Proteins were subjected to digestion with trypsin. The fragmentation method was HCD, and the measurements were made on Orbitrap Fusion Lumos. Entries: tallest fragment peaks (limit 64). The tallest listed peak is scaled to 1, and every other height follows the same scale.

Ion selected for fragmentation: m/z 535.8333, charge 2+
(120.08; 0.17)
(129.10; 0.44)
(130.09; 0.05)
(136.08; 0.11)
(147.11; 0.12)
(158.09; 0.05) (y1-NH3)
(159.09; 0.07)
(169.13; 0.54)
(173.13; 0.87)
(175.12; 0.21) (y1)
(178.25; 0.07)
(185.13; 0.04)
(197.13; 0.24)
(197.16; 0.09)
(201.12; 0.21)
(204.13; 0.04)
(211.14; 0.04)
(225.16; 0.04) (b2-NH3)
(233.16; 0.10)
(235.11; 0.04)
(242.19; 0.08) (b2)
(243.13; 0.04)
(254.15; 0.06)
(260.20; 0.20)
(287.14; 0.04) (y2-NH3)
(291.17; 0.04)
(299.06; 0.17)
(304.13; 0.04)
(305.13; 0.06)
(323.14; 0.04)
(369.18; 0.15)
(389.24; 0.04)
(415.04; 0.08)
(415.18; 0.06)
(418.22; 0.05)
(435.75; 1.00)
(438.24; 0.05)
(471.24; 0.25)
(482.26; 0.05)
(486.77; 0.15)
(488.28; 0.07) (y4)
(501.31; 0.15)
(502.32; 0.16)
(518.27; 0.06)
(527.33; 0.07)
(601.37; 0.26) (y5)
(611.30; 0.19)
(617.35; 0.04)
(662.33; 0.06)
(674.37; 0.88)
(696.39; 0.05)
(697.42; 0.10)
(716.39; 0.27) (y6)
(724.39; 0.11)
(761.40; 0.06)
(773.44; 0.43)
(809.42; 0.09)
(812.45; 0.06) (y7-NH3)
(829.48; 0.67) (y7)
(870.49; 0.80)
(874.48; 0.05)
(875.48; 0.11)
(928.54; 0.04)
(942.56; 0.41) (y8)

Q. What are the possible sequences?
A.
1) KLLDLALER (99%)
Likely co-fragmented peptide: TVPVGDLELK (2+, m/z 535.81): y1 147.11, b2 201.12, y2 260.20, y3 389.24, y4 502.32, y5 617.35, y6 674.37, y7 773.44, y8 870.49